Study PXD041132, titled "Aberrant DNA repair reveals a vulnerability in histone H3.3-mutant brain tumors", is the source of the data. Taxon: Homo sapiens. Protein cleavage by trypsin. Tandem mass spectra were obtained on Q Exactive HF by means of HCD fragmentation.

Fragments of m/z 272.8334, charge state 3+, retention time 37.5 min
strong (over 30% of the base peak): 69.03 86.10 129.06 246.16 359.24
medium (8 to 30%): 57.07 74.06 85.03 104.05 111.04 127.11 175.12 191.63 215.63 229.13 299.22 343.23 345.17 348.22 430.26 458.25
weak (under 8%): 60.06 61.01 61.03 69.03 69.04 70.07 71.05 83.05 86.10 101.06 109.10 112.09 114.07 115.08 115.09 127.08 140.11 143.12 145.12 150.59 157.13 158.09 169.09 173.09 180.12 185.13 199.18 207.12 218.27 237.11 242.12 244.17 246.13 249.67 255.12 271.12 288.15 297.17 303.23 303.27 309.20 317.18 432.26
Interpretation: MRGLLAR, probability 0.95
PTMs: none
Error: -2.0 ppm
Share of listed intensity explained: 52%
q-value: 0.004
Protein match: Cytochrome c oxidase subunit 6C (COX6C, P09669)
Position in protein: 11-17
Precursor neutral mass: 815.478 Da
Fragment assignments: 175.12 -> y1, 246.16 -> y2, 359.24 -> y3, 180.12 -> y3(2+), 343.23 -> y6(2+), 288.15 -> b2, 345.17 -> b3, 173.09 -> b3(2+), 458.25 -> b4, 158.09 -> y1-NH3, 229.13 -> y2-NH3, 271.12 -> b2-NH3, 317.18 -> a3, 430.26 -> a4, 157.13 -> int. LA-CO, 185.13 -> int. LA, 86.10 -> imm L/I, 104.05 -> imm M, 112.09 -> imm R-NH3